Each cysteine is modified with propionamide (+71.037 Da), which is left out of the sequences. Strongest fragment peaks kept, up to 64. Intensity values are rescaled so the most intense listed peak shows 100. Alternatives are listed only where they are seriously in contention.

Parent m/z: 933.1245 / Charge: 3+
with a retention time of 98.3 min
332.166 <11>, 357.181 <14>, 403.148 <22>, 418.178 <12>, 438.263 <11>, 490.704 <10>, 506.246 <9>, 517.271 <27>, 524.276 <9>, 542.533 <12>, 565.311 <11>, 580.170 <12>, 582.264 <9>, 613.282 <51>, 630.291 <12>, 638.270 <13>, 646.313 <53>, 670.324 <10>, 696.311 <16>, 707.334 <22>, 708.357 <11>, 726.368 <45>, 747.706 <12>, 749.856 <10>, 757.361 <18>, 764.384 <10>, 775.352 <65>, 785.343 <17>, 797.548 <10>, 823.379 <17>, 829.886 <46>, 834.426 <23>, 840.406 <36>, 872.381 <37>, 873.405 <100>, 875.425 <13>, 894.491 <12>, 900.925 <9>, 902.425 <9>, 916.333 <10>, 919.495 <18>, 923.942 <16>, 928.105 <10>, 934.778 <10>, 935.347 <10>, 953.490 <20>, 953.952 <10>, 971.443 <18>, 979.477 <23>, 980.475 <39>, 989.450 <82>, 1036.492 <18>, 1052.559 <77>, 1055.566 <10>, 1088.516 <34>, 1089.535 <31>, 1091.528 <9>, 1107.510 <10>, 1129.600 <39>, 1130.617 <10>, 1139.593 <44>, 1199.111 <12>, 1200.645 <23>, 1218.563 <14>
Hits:
  ASEDPLLNLVSPLGCEVDVEEGDLGR [very high]
Formula: C118H193N31O45S; Theoretical neutral mass: 2796.3488 Da; Error: +1.0 ppm; Cleavages seen: 13 of 25; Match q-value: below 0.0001; From protein: Probable aminopeptidase NPEPL1 (NPEPL1, Q8NDH3); Residues: 490-515; Taxon: Homo sapiens; Observed mass: 2796.352 Da
Fragment ions:
403.15: b4
517.27: y5
613.28: b6
646.31: y6
670.32: int(PLGCEV)
696.31: y12++
708.36: b7-H2O
726.37: b7
775.35: y7
823.38: b8-NH3
829.89: y15++
840.41: b8
873.41: y16++
953.49: b9
971.44: y9-H2O
979.48: y18++
989.45: y9
1036.49: y19++
1052.56: b10
1088.52: y10
1139.59: b11

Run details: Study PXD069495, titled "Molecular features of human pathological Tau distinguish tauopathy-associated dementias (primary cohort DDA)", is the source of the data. Sample origin: Homo sapiens. Proteolysis was carried out with trypsin. MS used: timsTOF Pro.